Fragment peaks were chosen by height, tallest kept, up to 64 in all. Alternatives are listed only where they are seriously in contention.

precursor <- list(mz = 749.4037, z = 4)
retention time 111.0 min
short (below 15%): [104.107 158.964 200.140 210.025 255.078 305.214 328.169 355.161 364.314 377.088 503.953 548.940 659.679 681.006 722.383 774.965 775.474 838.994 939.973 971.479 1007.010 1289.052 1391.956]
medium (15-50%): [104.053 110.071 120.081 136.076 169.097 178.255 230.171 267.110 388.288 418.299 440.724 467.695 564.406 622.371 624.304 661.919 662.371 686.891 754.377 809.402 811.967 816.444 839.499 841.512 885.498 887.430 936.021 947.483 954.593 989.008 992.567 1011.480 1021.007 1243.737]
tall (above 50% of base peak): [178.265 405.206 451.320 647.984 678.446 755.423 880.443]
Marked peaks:
451.320: y1
564.406: y2
678.446: y3
841.512: y4
954.593: y5
686.891: y9^2+
755.423: y10^2+
503.953: y10^3+
811.967: y11^2+
885.498: y12^2+
936.021: y13^2+
992.567: y14^2+
418.299: b1
662.371: b3
809.402: b4
880.443: b5
1011.480: b6
887.430: b12^2+
971.479: b14^2+
1021.007: b15^2+
816.444: b5-CH4SO
947.483: b6-CH4SO
169.097: int PA
104.053: imm(M)
110.071: imm(H)
120.081: imm(F)
136.076: imm(Y)
305.214: cleaved tag
Plausible peptides: {"[TMTpro]-IEDM[Oxidation]AMLTFLHEPAVLYNLK[TMTpro], carrying a sodium ion in place of a proton (+21.982 Da) at an undetermined site": "fairly confident"}

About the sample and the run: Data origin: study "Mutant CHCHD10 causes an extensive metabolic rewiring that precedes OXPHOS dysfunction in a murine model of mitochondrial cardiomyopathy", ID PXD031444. The analysed material came from Mus musculus. Recorded for this sample: material: heart. The proteins underwent trypsin digestion. The mass spectrometer used was Orbitrap Fusion Lumos, with HCD as the fragmentation method.